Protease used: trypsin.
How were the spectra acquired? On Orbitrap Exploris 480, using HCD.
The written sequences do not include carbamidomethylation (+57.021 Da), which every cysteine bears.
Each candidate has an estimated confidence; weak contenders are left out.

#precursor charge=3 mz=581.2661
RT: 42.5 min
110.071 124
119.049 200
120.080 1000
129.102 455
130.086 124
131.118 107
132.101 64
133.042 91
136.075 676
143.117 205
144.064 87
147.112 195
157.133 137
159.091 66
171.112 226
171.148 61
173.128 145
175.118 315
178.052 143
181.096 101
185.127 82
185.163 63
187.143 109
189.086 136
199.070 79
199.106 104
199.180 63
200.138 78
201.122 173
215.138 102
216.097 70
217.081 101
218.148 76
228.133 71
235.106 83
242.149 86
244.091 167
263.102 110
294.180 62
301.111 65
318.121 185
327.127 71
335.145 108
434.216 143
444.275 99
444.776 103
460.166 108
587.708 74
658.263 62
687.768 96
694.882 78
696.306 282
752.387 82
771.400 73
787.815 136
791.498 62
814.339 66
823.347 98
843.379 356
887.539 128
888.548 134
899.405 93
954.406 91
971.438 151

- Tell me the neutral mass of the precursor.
  The m/z less the proton mass (1.00728), all multiplied by 3, is 1740.776 Da.

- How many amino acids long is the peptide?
  14 residues.

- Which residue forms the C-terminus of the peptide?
  Arginine, written R.

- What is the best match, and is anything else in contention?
  DTQDPTLQFDFVCR
Posterior probability: 99%
Alternative assignments: none close

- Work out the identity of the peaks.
  120.080 -> immonium F, 133.042 -> immonium C(cam), 175.118 -> y1, 189.086 -> a2, 199.070 -> b2-H2O, 217.081 -> b2, 318.121 -> y2-NH3, 327.127 -> b3-H2O, 335.145 -> y2, 434.216 -> y3, 460.166 -> b4, 658.263 -> b6, 696.306 -> y5, 843.379 -> y6, 899.405 -> b8, 954.406 -> y7-NH3, 971.438 -> y7

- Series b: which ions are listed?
  b2, b4, b6 and b8.